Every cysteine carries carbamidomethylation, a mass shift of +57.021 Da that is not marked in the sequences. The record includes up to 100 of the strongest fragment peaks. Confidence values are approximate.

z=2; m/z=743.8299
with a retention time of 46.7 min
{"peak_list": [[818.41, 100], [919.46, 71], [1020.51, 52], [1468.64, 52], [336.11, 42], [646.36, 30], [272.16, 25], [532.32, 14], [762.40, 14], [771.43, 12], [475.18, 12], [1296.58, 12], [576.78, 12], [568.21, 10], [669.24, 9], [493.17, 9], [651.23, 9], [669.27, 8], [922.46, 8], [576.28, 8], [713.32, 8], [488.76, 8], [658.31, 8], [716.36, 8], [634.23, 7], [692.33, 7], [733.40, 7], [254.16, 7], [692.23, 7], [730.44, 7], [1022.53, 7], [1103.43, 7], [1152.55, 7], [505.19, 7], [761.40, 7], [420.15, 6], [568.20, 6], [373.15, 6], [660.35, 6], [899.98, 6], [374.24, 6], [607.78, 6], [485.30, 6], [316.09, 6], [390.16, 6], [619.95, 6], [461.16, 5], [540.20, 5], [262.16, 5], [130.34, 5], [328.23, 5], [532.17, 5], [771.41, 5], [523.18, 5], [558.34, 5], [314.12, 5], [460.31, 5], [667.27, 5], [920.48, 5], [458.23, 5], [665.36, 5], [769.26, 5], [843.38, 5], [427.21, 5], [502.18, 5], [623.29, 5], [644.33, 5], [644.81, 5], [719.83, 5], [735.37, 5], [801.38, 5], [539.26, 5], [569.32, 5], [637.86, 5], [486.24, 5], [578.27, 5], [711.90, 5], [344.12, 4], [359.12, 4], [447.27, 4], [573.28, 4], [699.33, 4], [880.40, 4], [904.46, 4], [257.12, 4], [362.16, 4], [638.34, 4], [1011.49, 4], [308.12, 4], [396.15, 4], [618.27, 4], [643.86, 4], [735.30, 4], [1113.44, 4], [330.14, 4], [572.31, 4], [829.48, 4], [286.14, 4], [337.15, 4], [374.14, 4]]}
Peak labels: {"y4": 532.32, "y5": 646.36, "y6": 761.40, "y7": 818.41, "y8": 919.46, "y9": 1020.51, "y10 2+": 576.28, "b3": 336.11, "b5": 568.21, "b6": 669.24, "y7-NH3": 801.38}
Best hit: GDYMTTGDNFIPR, probability 99%
Mods: none | Calculated monoisotopic mass: 1485.6558 Da | Share of listed intensity explained: 37% | Backbone bonds with an ion: 7 of 12 | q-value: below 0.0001 | Observed mass: 1485.645 Da | Order not shown by the fragments: G1-Y3, F10-R13

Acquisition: Digestion: trypsin.